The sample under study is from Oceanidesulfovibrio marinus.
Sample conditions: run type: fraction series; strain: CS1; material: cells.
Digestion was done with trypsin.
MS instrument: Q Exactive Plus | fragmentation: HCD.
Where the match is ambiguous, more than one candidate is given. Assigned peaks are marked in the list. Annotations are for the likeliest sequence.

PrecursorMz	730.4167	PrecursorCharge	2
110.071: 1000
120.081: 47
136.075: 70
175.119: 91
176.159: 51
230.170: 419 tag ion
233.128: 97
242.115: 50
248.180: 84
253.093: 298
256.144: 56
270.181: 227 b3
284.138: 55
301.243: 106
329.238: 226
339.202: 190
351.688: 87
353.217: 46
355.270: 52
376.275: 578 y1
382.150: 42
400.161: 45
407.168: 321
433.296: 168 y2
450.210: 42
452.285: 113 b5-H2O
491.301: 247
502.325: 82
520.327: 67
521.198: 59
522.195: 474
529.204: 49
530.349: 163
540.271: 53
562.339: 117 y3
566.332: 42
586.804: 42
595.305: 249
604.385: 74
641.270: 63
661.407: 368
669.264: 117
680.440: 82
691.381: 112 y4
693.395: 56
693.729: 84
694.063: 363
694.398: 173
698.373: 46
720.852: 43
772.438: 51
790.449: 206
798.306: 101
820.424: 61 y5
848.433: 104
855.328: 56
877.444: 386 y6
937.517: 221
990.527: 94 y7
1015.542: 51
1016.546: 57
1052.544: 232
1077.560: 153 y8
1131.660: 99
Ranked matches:
1. VGLLSIGEEEGK[TMT6plex], 99%
Chemical formula: C61[13C]4H111N14[15N]O22
Precursor error: +3.8 ppm
Share of listed intensity explained: 25%
Bonds covered: 9 of 11
Residues whose order the peaks leave open: V1-L3